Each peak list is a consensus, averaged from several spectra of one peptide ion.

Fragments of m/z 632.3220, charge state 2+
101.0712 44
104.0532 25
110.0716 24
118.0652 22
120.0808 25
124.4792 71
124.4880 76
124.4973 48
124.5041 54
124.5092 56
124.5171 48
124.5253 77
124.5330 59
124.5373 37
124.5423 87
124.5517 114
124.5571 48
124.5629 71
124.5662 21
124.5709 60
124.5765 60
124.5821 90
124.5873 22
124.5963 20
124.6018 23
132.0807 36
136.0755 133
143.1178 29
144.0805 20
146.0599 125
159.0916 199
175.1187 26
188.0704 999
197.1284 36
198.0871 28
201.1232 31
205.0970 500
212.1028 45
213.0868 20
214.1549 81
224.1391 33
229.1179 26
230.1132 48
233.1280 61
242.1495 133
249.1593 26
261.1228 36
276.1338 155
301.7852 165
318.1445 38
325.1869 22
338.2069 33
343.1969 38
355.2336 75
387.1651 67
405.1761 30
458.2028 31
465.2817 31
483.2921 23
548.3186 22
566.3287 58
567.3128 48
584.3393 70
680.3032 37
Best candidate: QLIQTPYGSAW [confident, 99%]
PTMs: none | Elemental formula: C59H86N14O17 | Share of listed intensity explained: 36% | Cleavages seen: 6 of 10 | Species: Escherichia coli
Fragment ions:
205.10 → y1 +W
276.13 → y2 +A
680.30 → y6
242.15 → b2 +QL
355.23 → b3 +I
483.29 → b4 +Q
584.34 → b5 +T
224.14 → b2-H2O
338.21 → b3-NH3
465.28 → b4-H2O
566.33 → b5-H2O
567.31 → b5-NH3
101.07 → a1
214.15 → a2
318.14 → internal PYG
325.19 → internal IQT-H2O
343.20 → internal IQT
405.18 → internal PYGS
136.08 → imm Y
159.09 → imm W

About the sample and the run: The sample is from Escherichia coli. Peptide fragmentation: HCD.